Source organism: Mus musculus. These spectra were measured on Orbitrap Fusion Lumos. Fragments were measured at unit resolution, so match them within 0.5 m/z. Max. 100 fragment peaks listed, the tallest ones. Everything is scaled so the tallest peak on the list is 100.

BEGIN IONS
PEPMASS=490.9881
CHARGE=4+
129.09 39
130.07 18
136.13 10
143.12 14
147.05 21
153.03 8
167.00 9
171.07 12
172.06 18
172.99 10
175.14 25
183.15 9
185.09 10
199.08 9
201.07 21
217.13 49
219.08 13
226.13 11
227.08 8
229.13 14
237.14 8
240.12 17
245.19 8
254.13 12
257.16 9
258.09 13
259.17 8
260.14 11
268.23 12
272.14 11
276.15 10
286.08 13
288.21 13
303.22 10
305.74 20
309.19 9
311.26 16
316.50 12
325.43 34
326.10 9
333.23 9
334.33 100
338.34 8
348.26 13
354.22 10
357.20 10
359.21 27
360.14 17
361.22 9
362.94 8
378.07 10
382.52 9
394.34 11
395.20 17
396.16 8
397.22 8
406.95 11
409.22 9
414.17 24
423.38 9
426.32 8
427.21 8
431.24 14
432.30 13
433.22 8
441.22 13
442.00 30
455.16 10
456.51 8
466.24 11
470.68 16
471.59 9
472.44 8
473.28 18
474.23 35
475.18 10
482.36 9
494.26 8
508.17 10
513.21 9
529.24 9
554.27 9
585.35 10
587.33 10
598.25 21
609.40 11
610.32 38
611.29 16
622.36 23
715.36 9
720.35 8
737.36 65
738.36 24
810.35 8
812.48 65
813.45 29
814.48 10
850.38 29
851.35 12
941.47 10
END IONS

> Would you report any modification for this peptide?
Yes, record phosphorylation on S5.

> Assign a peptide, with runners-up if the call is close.
1. REQDS[+79.9663]PPMKPGALDAIR (near certain)

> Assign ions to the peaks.
129.09: a1, 175.14: y1, 258.09: a2, 286.08: b2, 288.21: y2, 359.21: y3, 406.95: y8 2+, 414.17: b3, 474.23: y4, 475.18: y4 iso1, 529.24: b4, 587.33: y5, 598.25: b5-H3PO4, 715.36: y7, 812.48: y8, 813.45: y8 iso1

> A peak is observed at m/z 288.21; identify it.
Assignment for m/z 288.21: y2, i.e. the last 2 residues (IR), charge 1+.

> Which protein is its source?
Reticulon-1 (Rtn1, Q8K0T0), residues 483 to 499.